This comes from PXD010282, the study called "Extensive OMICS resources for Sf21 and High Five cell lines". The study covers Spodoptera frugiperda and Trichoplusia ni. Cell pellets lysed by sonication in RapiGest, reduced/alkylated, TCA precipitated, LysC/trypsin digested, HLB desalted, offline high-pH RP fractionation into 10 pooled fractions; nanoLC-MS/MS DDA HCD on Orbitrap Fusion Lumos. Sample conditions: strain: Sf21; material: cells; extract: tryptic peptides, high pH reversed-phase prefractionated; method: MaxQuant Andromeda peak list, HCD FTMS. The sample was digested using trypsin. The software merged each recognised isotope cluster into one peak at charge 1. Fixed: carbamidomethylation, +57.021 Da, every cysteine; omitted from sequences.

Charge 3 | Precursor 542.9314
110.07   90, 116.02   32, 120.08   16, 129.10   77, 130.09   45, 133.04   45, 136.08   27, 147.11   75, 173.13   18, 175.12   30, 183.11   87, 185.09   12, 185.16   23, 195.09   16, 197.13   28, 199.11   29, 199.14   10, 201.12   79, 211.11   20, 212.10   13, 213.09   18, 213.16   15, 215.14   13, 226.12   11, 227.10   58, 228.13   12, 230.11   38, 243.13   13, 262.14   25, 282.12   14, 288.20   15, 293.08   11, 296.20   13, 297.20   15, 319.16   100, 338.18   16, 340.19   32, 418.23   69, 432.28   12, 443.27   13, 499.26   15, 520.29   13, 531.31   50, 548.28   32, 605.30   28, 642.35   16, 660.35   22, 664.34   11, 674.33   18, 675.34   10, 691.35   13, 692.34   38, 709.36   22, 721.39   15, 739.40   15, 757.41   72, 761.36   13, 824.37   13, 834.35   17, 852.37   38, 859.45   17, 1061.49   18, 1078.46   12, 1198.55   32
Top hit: EVSIHGSCPELVGDK
ID confidence: 0.99
Other possibilities: n/a
PTMs: only the fixed ones | Monoisotopic mass: 1625.7719 Da | Matched intensity: 66% | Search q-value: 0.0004 | Precursor neutral mass: 1625.772 Da | Order not shown by the fragments: E1-I4, G6-C8
Fragment ions: 110.07 is H immonium | 129.10 is y1-H2O | 130.09 is y1-NH3 | 133.04 is C(cam) immonium | 147.11 is y1 | 185.16 is int LV-CO | 199.11 is int PE-CO | 201.12 is a2 | 211.11 is b2-H2O | 213.16 is int LV | 215.14 is int EL-CO | 227.10 is int PE | 243.13 is int EL | 262.14 is y2 | 319.16 is y3 | 338.18 is int SIH | 340.19 is int PEL | 418.23 is y4 | 531.31 is y5 | 548.28 is b5-H2O | 605.30 is b6-H2O | 642.35 is y6-H2O | 660.35 is y6 | 674.33 is b13-H2O++ | 692.34 is b7-H2O | 739.40 is y7-H2O | 757.41 is y7 | 852.37 is b8-H2O | 1061.49 is y10 | 1078.46 is b10-H2O | 1198.55 is y11